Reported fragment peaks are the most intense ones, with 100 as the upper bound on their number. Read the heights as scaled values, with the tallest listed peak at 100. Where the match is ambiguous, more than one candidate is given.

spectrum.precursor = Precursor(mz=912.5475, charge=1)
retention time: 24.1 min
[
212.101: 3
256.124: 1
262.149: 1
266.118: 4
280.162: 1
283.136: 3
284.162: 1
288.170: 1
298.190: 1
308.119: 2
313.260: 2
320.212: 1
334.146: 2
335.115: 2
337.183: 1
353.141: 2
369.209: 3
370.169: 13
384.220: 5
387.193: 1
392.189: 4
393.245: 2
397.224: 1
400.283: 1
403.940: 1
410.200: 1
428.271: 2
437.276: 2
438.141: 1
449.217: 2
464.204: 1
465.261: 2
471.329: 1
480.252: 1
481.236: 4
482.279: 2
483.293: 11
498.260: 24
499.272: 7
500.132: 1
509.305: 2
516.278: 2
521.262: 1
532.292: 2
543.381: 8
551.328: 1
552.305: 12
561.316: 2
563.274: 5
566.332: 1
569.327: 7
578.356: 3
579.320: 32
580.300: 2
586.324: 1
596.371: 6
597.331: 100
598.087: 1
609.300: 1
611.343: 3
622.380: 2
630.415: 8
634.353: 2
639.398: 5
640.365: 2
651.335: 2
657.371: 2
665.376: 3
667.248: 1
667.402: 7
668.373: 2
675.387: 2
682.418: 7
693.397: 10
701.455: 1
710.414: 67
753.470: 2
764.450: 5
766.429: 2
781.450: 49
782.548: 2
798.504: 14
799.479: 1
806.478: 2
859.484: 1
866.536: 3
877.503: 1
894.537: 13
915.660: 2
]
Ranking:
  NPASKVIAL [0.99]
Monoisotopic mass: 911.5440 Da
Precursor error: -4.2 ppm
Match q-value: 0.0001
Precursor neutral mass: 911.540 Da
Order taken from the database: none
Peak identities: 212.101 is b(2) | 256.124 is internal-PAS | 283.136 is b(3) | 353.141 is b(4)-NH3 | 370.169 is b(4) | 384.220 is internal-PASK | 480.252 is b(5)-H2O | 481.236 is b(5)-NH3 | 483.293 is internal-PASKV | 498.260 is b(5) | 499.272 is b(5) isotope | 543.381 is y(5) | 569.327 is a(6) | 579.320 is b(6)-H2O | 580.300 is b(6)-NH3 | 596.371 is internal-PASKVI | 597.331 is b(6) | 630.415 is y(6) | 682.418 is a(7) | 701.455 is y(7) | 710.414 is b(7) | 781.450 is b(8) | 798.504 is y(8) | 894.537 is precursor-H2O

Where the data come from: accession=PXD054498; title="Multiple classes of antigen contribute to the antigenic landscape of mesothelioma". The sample analysed here came from Homo sapiens. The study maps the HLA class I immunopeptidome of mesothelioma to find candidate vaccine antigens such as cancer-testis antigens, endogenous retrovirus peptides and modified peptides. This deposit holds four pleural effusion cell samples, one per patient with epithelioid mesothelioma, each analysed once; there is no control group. Recorded for this sample: material: pleural effusion cells; clinical group: epithelioid malignant pleural mesothelioma; extract: HLA class I peptides (W6/32 immunoprecipitation). Take into account that no protease digestion was applied to these peptides. The instrument used was Bruker Daltonics timsTOF series.